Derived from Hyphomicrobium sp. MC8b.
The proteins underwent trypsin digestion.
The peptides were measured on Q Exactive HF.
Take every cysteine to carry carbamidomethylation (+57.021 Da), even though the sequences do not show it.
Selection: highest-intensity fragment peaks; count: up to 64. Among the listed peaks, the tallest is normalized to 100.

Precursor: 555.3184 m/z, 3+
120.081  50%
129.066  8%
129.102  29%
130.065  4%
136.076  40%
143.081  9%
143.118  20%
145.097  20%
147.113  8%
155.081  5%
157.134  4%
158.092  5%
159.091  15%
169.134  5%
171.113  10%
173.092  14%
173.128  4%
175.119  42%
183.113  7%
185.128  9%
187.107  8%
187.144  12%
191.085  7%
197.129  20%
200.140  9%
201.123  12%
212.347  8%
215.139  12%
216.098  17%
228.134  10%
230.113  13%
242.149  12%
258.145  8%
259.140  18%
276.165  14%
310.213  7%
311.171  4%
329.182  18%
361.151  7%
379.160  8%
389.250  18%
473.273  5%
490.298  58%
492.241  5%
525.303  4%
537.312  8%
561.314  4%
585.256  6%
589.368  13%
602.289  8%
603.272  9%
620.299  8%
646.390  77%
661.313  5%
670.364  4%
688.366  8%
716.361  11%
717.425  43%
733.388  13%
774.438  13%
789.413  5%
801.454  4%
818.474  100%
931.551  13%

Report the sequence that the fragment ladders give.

Precursor m/z 555.3184, charge 3+, neutral mass 1662.933 Da.

The y-ion series, read from the C-terminus, with a start of 19.018 (water plus a proton):
y1 175.119: +156.101 = R
y2 276.165: +101.046 = T
y3 389.250: +113.085 = L/I
y4 490.298: +101.048 = T
y5 589.368: +99.070 = V
y6 646.390: +57.022 = G
y7 717.425: +71.035 = A
y8 818.474: +101.049 = T
y9 931.551: +113.077 = L/I
From the last y ion up to MH+: 732.39 = a stretch of undetermined residues

Reading the b ions from the N-terminus, with a proton (1.007) as the start:
b? 129.066: +128.059 = a gap that may be Q, or A + G (this step gives no order)
b? 242.149: +113.083 = L/I
b? 620.299: +378.150 = a stretch of undetermined residues
b? 733.388: +113.089 = L/I

That gives <gap 128.059>L<gap 378.150>LLTAGVTLTR; these steps do not settle the rest. Mass does not tell L from I, so L stands for either.

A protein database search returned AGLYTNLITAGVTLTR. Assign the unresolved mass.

128.059 = AG (calculated 128.059)
378.150 = YTN (calculated 378.154)
Whole peptide: calculated 1662.930 Da, measured 1662.933.

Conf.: high, 99%
Peak annotations: [(129.066, "b2"), (136.076, "imm Y"), (143.118, "internal GL-28"), (145.097, "internal TA-28"), (155.081, "internal TA-18"), (158.092, "y1-17"), (171.113, "internal GL"), (173.092, "internal TA"), (173.128, "internal VT-28"), (175.119, "y1"), (183.113, "internal VT-18"), (187.144, "internal IT-28"), (197.129, "internal IT-18"), (200.140, "internal NL-28"), (201.123, "internal VT"), (215.139, "internal IT"), (216.098, "internal TN"), (228.134, "internal NL"), (230.113, "internal TAG"), (242.149, "b3"), (258.145, "internal GVT"), (259.140, "y2-17"), (276.165, "y2"), (311.171, "internal TNL-18"), (329.182, "internal TNL"), (361.151, "internal YTN-18"), (379.160, "internal YTN"), (389.250, "y3"), (473.273, "y4-17"), (490.298, "y4"), (492.241, "internal LYTN"), (589.368, "y5"), (602.289, "b6-18"), (603.272, "b6-17"), (620.299, "b6"), (646.390, "y6"), (716.361, "b7-17"), (717.425, "y7"), (733.388, "b7"), (801.454, "y8-17"), (818.474, "y8"), (931.551, "y9")]